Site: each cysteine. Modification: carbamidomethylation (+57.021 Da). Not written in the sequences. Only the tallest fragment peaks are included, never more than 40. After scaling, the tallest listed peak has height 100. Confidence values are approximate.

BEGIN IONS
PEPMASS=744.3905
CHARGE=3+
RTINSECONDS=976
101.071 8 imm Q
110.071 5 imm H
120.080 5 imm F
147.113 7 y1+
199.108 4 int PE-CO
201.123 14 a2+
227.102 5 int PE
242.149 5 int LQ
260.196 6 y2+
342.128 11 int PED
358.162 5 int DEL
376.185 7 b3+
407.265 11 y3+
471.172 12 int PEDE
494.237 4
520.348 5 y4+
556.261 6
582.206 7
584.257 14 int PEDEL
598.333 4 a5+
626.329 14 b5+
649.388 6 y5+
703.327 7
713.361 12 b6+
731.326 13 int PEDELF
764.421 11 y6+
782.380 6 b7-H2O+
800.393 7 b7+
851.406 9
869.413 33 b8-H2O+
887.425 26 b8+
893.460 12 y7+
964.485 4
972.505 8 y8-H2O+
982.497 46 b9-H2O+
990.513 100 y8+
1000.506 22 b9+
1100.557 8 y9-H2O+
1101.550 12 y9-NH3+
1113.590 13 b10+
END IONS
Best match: DIFLHSSSLLQPEDELFLK (prob. 99%)
Modified residues: none
Formula: C103H159N23O32
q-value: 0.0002
Order taken from the database: D1-F3, L4-H5

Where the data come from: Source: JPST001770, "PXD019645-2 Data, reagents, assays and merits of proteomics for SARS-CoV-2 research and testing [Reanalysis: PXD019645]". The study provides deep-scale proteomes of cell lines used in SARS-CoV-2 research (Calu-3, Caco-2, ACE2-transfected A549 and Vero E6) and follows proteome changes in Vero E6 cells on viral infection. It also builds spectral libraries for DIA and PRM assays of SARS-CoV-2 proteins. Digestion was done with trypsin. MS instrument: Orbitrap Fusion Lumos.